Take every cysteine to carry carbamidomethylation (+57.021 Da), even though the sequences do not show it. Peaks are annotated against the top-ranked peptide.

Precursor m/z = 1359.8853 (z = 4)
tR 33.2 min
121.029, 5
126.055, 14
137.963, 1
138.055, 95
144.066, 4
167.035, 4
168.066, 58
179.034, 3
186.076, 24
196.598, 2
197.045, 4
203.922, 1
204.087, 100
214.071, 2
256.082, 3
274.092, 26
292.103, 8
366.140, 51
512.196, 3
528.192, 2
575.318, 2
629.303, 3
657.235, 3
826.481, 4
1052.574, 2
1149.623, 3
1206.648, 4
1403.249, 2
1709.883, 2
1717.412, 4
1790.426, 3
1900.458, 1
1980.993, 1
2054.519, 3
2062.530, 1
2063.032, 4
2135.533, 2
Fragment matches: none made
Proposed sequence: unidentified

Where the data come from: Species sampled: Homo sapiens. The sample: material: sputum. Peptides were produced with trypsin as the protease. For these measurements the instrument was Q Exactive HF.